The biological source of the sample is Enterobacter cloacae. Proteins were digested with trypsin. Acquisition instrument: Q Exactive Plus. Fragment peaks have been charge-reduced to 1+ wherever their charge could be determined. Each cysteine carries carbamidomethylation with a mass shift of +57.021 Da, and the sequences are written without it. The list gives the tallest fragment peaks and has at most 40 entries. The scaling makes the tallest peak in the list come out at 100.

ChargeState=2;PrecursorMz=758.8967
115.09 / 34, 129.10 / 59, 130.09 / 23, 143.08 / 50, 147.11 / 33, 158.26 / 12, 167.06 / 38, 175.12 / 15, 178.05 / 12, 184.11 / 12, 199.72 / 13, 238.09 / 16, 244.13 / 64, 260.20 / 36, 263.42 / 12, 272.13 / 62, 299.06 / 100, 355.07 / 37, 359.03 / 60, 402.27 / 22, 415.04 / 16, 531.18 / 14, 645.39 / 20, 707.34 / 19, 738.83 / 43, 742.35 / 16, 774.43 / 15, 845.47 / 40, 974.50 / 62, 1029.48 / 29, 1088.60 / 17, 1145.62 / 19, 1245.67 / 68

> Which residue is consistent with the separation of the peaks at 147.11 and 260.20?
A residue mass of 113.08, that of leucine or isoleucine (L/I), matches the observed gap of 113.09.

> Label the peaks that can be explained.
[(147.11, "y1 +K"), (260.20, "y2 +L"), (402.27, "y4 +AA"), (645.39, "y6 +KD"), (845.47, "y8 +AE"), (1245.67, "y12"), (143.08, "b2 +AA"), (272.13, "b3 +E"), (129.10, "y1-H2O"), (130.09, "y1-NH3"), (115.09, "a2"), (244.13, "a3")]

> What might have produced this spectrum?
AAETGLEAEKDAALK - confident

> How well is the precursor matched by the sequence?
The calculated m/z comes out at 758.8963, for an error of +0.5 ppm.

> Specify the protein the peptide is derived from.
Uncharacterized protein (HWQ14_13480, A0A7H8UFJ9), residues 55 to 69.

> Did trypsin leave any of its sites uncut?
Yes: after K10 (1 in all).